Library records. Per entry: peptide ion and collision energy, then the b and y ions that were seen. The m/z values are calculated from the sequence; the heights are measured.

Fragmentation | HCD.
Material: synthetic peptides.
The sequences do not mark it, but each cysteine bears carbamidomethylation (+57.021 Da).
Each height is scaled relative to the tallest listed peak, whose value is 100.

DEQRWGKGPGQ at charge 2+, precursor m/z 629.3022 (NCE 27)
301.151 / 33 y3
358.172 / 67 y4
507.267 / 67 y9++
571.789 / 100 y10++
900.432 / 67 b7

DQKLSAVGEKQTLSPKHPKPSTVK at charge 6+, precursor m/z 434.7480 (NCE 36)
147.113 / 100 y1
243.140 / 4 b4++
244.093 / 28 b2
246.181 / 16 y2
266.160 / 30 y5++
286.656 / 4 b5++
322.174 / 3 b6++
347.229 / 9 y3
372.188 / 11 b3
373.561 / 8 y10+++
378.734 / 25 y7++
402.572 / 6 y11+++
434.261 / 29 y4
440.266 / 5 y12+++
447.264 / 32 y8++
485.272 / 19 b4
511.311 / 18 y9++
531.314 / 100 y5
559.333 / 12 y15+++
559.838 / 28 y10++
572.304 / 15 b5
602.348 / 6 y16+++
603.354 / 39 y11++
621.355 / 16 y17+++
643.341 / 23 b6
654.377 / 8 y18+++
659.409 / 7 y6
659.896 / 7 y12++
710.420 / 13 y13++
756.461 / 50 y7
774.449 / 11 y14++
893.520 / 8 y8

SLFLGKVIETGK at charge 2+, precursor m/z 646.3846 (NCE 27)
201.123 / 4 b2
204.134 / 2 y2
305.182 / 3 y3
348.192 / 8 b3
434.225 / 2 y4
472.792 / 2 y9++
546.327 / 12 y10++
547.309 / 2 y5
646.392 / 100 b6
774.472 / 2 y7
831.493 / 11 y8
944.578 / 5 y9
987.587 / 1 b9
1091.646 / 4 y10

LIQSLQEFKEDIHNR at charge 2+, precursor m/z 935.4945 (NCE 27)
175.119 / 10 y1
227.175 / 10 b2
289.162 / 17 y2
355.234 / 19 b3
426.221 / 37 y3
442.266 / 22 b4
539.305 / 59 y4
555.350 / 9 b5
654.332 / 27 y5
658.323 / 8 y10++
683.409 / 8 b6
714.865 / 14 y11++
758.381 / 46 y12++
783.374 / 40 y6
812.451 / 12 b7
822.410 / 100 y13++
878.952 / 20 y14++
911.469 / 33 y7
959.520 / 9 b8
1058.538 / 53 y8
1187.580 / 54 y9
1216.657 / 12 b10
1315.639 / 58 y10
1331.684 / 44 b11
1428.723 / 11 y11
1444.768 / 16 b12
1515.755 / 31 y12
1581.827 / 8 b13

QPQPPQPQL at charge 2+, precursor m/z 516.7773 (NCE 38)
132.102 / 18 y1
226.119 / 100 b2
260.160 / 11 y2
354.177 / 20 b3
357.213 / 39 y3
451.230 / 31 b4
548.283 / 23 b5
676.341 / 20 b6
679.377 / 10 y6

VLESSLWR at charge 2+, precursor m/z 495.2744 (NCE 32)
175.119 / 9 y1
213.160 / 25 b2
342.202 / 2 b3
361.198 / 7 y2
474.282 / 4 y3
561.314 / 8 y4
648.346 / 40 y5
777.389 / 100 y6
890.473 / 23 y7

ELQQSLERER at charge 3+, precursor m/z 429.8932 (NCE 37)
175.119 / 71 y1
230.635 / 31 y3++
243.134 / 7 b2
295.156 / 16 y4++
304.162 / 24 y2
351.698 / 24 y5++
395.214 / 100 y6++
459.244 / 73 y7++
460.263 / 12 y3
523.273 / 64 y8++
579.815 / 9 y9++
589.305 / 5 y4
702.389 / 4 y5
789.421 / 7 y6

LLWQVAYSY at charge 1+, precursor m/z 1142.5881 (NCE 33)
227.175 / 37 b2
269.113 / 17 y2
413.255 / 63 b3
432.177 / 9 y3
541.313 / 100 b4
640.382 / 51 b5
711.419 / 49 b6
874.482 / 14 b7
961.514 / 6 b8

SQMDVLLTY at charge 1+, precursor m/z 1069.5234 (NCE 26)
216.098 / 18 b2
283.129 / 11 y2
347.138 / 7 b3
396.213 / 3 y3
462.165 / 45 b4
509.297 / 6 y4
561.234 / 70 b5
608.365 / 2 y5
674.318 / 100 b6
787.402 / 65 b7
854.433 / 1 y7
888.450 / 37 b8